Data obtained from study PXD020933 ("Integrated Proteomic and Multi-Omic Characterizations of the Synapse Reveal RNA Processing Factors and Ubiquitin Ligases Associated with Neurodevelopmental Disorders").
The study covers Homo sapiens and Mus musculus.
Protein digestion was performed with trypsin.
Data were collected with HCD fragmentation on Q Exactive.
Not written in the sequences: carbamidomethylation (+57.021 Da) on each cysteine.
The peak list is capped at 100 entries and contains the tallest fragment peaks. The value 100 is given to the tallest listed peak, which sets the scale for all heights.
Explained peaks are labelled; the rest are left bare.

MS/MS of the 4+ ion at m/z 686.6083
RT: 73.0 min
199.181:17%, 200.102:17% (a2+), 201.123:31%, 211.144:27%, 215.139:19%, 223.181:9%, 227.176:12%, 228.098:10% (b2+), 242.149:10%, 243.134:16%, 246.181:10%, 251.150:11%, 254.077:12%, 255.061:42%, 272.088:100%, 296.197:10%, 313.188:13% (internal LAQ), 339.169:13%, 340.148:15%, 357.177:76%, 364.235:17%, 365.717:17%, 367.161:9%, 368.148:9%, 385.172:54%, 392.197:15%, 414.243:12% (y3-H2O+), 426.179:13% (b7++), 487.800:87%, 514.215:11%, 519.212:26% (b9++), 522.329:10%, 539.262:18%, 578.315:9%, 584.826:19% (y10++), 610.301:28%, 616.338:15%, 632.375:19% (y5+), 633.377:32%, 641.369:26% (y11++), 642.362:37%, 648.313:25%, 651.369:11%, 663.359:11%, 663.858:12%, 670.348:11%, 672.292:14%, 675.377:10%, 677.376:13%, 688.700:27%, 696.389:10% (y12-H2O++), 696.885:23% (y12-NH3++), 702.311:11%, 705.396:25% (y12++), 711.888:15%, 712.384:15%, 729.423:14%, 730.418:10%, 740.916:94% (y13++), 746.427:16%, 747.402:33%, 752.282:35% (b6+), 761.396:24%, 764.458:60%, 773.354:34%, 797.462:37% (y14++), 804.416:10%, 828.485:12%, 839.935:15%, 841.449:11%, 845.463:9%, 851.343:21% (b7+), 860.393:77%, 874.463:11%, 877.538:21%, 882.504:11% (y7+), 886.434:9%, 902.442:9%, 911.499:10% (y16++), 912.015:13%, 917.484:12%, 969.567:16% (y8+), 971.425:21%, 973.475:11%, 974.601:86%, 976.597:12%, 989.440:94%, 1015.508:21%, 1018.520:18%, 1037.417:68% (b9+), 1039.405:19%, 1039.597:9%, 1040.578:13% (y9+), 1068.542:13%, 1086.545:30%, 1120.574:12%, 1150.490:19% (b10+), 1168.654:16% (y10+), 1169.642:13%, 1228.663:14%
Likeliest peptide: [Delta:H(2)C(2)]-SNHEEEVADLLAQIQASHITVERK
Conf.: 0.55
Precursor neutral mass: 2742.404 Da